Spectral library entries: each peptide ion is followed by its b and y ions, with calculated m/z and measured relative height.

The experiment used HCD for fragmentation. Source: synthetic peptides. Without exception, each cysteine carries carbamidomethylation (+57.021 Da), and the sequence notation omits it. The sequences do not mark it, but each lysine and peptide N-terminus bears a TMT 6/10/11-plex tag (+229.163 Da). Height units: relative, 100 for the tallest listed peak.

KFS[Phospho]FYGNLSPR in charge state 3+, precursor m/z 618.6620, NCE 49
175.119	100	y1
272.172	77	y2
294.218	51	b1^2
359.204	28	y3
367.752	25	b2^2
472.288	15	y4
586.331	27	y5
587.428	19	b1
643.352	47	y6
734.497	4	b2
806.416	13	y7
953.484	8	y8

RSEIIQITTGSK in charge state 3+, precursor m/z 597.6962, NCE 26
376.276	18	y1
414.761	18	b5^2
463.308	18	y2
478.790	100	b6^2
520.329	73	y3
535.332	73	b7^2
585.856	64	b8^2
621.377	73	y4
636.380	27	b9^2
664.890	9	b10^2
722.425	82	y5
828.514	9	b5
835.509	18	y6
956.573	18	b6

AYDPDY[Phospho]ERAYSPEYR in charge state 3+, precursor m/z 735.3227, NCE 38
175.119	31	y1
282.642	1	y4^2
301.207	18	b1
338.182	70	y2
464.271	11	b2
467.225	1	y3
521.259	8	y8^2
564.278	14	y4
579.298	100	b3
585.781	2	y9^2
651.310	11	y5
660.279	4	b8^2
676.350	2	b4
695.798	2	b9^2
707.295	16	y10^2
777.329	2	b10^2
791.377	19	b5
813.335	36	y12^2
820.845	3	b11^2
869.372	1	b12^2
870.849	1	y13^2
885.410	12	y7
933.893	4	b13^2
1015.425	2	b14^2
1034.407	2	b6
1163.450	1	b7

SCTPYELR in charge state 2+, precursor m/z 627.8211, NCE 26
175.119	31	y1
288.203	100	y2
317.202	6	b1
477.233	5	b2
578.281	18	b3
677.362	9	y5
778.409	5	y6
838.397	13	b5
938.440	6	y7
967.439	99	b6
1080.523	23	b7

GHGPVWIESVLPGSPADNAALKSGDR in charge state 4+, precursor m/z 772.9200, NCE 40
175.119	29	y1
212.629	1	b2^2
241.140	6	b3^2
287.192	3	b1
289.666	14	b4^2
339.200	76	b5^2
347.167	2	y3
424.251	25	b2
432.240	87	b6^2
434.199	8	y4
452.774	2	y6^2
481.272	32	b3
481.930	3	y12^3
488.293	5	y7^2
488.782	45	b7^2
523.811	4	y8^2
553.303	33	b8^2
562.299	1	y15^3
578.325	4	b4
580.833	42	y9^2
596.819	15	b9^2
638.346	9	y10^2
646.353	1	b10^2
673.865	6	y11^2
677.393	62	b5
722.391	45	y12^2
765.907	17	y13^2
791.457	5	y5
794.418	21	y14^2
842.944	100	y15^2
863.473	27	b6
899.486	13	y16^2
904.541	6	y6
975.578	10	y7
976.557	10	b7
992.537	2	y18^2
1046.616	6	y8
1057.058	1	y19^2
1057.547	2	b19^2
1105.599	5	b8
1160.658	14	y9
1192.631	4	b9
1275.685	7	y10
1291.700	3	b10
1346.723	5	y11
1443.775	9	y12
1587.829	4	y14
1684.882	5	y15

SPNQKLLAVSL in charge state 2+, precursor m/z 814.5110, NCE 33
219.134	5	y2
317.202	33	b1
318.202	5	y3
507.311	12	b5^2
528.298	2	b3
563.853	30	b6^2
620.395	62	b7^2
655.913	100	b8^2
656.414	69	y10^2
705.448	82	b9^2
748.964	28	b10^2
972.665	1	y7
1013.614	1	b5
1126.698	1	b6
1311.820	5	y10

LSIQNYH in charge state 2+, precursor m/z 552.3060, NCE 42
156.077	100	y1
319.140	10	y2
343.254	21	b1
430.286	57	b2
433.183	2	y3
543.370	35	b3
671.429	40	b4
785.472	30	b5
948.535	3	b6

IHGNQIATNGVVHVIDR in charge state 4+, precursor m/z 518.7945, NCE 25
175.119	22	y1
240.660	11	b2^2
320.182	22	y5^2
326.192	22	b4^2
369.716	22	y6^2
390.222	100	b5^2
403.230	22	y3
446.764	22	b6^2
480.313	22	b2
482.282	11	b7^2
502.298	33	y4
504.783	11	y9^2
524.293	11	b13^3
555.307	22	y10^2
590.825	89	y11^2
618.338	44	b10^2
639.357	44	y5
647.367	44	y12^2
667.873	11	b11^2
738.426	22	y6

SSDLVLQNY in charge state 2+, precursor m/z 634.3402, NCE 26
182.081	18	y1
296.124	14	y2
424.183	4	y3
519.261	8	b3
537.267	4	y4
632.345	32	b4
731.414	100	b5
844.498	55	b6
972.556	36	b7

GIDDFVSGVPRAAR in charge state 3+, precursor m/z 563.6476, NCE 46
175.119	27	y1
246.156	3	y2
285.677	8	y5^2
287.192	10	b1
317.193	8	y3
335.211	1	y6^2
363.722	2	y7^2
400.276	9	b2
407.238	4	y8^2
456.772	3	y9^2
515.303	25	b3
530.307	12	y10^2
570.347	8	y5
587.820	4	y11^2
630.330	100	b4
645.333	2	y12^2
726.437	2	y7
757.912	1	b13^2
777.398	23	b5
813.469	5	y8
876.466	3	b6
963.498	1	b7
1020.520	2	b8

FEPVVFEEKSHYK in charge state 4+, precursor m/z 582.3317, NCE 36
338.703	8	y3^2
374.234	3	y5^3
376.276	26	y1
377.239	9	b1
382.219	6	y4^2
417.248	4	y6^3
460.263	3	y7^3
506.281	80	b2
509.285	16	y8^3
539.339	45	y2
542.308	9	y9^3
560.848	16	y5^2
603.334	24	b3
607.682	4	y11^3
625.369	25	y6^2
676.398	11	y3
689.890	40	y7^2
702.402	81	b4
763.430	100	y4
782.445	8	b9^2
801.471	34	b5
812.959	37	y9^2
825.961	12	b10^2
862.493	6	y10^2
894.490	2	b11^2
911.019	5	y11^2
948.539	5	b6
1077.582	4	b7
1206.624	2	b8

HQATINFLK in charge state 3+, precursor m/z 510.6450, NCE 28
245.184	3	y2^2
248.147	20	b2^2
283.666	37	b3^2
318.718	6	y3^2
334.190	78	b4^2
367.229	15	b1
375.739	3	y4^2
376.276	100	y1
390.732	16	b5^2
432.281	1	y5^2
447.753	74	b6^2
489.360	66	y2
495.288	6	b2
521.288	23	b7^2
566.325	9	b3
636.428	22	y3
667.372	16	b4
750.471	27	y4
780.457	7	b5
863.555	3	y5
894.500	6	b6
1041.568	1	b7

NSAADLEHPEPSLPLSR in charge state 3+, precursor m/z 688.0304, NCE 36
175.119	8	y1
344.213	4	b1
385.232	9	y7^2
431.245	4	b2
472.288	15	y4
498.280	3	y9^2
502.282	8	b3
534.270	27	b8^2
566.809	8	y10^2
573.319	8	b4
582.796	3	b9^2
585.372	4	y5
647.317	10	b10^2
672.404	5	y6
688.346	78	b5
769.457	85	y7
795.902	5	b13^2
801.430	31	b6
898.499	13	y8
930.473	86	b7
995.552	100	y9
1067.532	9	b8
1132.611	5	y10

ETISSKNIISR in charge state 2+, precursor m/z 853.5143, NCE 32
175.119	69	y1
262.151	23	y2
359.213	85	b1
460.260	49	b2
488.319	9	y4
567.346	13	y8^2
573.345	32	b3
602.362	15	y5
609.858	25	b7^2
660.377	13	b4
666.400	56	b8^2
674.411	73	y10^2
722.942	59	b9^2
766.458	52	b10^2
959.620	13	y6
1046.652	29	y7
1133.684	99	y8
1218.709	29	b7
1246.768	54	y9
1331.793	30	b8
1347.816	100	y10
1444.878	20	b9
1531.910	69	b10